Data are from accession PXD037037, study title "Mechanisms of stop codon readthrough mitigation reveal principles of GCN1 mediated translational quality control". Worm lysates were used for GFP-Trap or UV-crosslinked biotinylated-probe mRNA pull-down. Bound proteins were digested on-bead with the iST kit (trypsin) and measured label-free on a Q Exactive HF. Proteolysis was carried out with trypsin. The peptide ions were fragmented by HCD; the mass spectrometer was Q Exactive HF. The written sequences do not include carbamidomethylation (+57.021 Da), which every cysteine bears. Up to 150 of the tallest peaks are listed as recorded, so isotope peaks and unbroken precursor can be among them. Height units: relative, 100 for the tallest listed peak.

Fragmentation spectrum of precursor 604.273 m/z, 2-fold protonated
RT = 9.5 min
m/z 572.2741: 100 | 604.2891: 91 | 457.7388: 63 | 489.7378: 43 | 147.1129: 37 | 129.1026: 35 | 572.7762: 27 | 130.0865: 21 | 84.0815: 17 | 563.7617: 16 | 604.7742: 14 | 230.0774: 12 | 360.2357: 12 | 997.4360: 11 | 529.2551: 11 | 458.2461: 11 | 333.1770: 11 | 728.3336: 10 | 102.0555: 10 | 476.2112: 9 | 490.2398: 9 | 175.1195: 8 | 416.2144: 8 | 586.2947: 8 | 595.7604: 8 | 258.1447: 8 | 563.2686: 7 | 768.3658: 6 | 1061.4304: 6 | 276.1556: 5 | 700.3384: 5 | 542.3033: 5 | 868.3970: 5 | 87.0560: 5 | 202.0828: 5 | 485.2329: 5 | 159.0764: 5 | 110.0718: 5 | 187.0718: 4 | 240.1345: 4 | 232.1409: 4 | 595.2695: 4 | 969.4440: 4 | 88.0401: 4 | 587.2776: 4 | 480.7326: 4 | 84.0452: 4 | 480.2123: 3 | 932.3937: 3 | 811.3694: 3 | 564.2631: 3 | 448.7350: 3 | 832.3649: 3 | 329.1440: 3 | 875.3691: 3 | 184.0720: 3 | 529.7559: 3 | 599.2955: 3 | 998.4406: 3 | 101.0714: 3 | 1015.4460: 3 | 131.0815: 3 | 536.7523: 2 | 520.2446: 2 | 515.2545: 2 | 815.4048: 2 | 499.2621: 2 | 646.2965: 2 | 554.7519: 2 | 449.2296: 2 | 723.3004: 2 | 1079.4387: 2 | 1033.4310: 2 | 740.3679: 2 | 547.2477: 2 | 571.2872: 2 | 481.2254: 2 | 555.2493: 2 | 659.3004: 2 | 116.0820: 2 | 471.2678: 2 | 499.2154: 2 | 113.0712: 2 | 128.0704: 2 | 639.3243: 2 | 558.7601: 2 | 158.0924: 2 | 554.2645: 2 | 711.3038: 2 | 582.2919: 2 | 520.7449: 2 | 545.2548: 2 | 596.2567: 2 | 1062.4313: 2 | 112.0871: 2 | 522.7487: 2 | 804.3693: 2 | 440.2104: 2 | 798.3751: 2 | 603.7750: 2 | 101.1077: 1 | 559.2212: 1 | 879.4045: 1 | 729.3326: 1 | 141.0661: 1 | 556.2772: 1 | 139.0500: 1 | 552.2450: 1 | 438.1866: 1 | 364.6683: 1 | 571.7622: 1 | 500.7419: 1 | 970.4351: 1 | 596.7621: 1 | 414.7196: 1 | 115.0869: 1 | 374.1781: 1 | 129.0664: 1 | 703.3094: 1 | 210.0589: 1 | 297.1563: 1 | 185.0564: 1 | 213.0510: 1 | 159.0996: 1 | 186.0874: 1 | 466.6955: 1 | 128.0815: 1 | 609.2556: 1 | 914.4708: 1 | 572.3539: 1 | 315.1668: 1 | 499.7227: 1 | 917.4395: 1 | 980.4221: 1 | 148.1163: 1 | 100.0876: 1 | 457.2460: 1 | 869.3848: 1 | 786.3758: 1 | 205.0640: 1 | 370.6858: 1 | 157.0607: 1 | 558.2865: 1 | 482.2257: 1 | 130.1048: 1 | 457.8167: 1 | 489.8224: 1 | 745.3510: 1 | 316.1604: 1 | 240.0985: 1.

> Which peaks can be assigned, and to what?
147.1129	y1
276.1556	y2
333.1770	y3
480.2123	y4
609.2556	y5
723.3004	y6
879.4045	y7
440.2104	y7^2
489.7378	y8^2
547.2477	y9^2
230.0774	b2
329.1440	b3
599.2955	b5
728.3336	b6
364.6683	b6^2
875.3691	b7
438.1866	b7^2
932.3937	b8
466.6955	b8^2
1061.4304	b9
129.1026	y1-18
130.0865	y1-17
258.1447	y2-18
315.1668	y3-18
416.2144	y4-64
545.2548	y5-64
659.3004	y6-64
815.4048	y7-64
914.4708	y8-64
457.7388	y8-64^2
480.7326	y8-18^2
481.2254	y8-17^2
515.2545	y9-64^2
213.0510	b2-17
711.3038	b6-17
811.3694	b7-64
868.3970	b8-64
997.4360	b9-64
87.0560	a1
202.0828	a2
700.3384	a6
1033.4310	a9
572.2741	parent-64^2
595.2695	parent-18^2
595.7604	parent-17^2
499.2621	internal VRNE
84.0452	immonium E-18
84.0815	immonium K-17
88.0401	immonium D
101.1077	immonium K
102.0555	immonium E
112.0871	immonium R-17
130.1048	y1-18 isotope
148.1163	y1 isotope
490.2398	y8^2 isotope
572.7762	parent-64^2 isotope
596.2567	parent-17^2 isotope
596.7621	parent-17^2 2nd isotope
729.3326	b6 isotope
998.4406	b9-64 isotope
1062.4313	b9 isotope

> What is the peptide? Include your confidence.
NDVRNEM(ox)GEK
Match confidence: 99%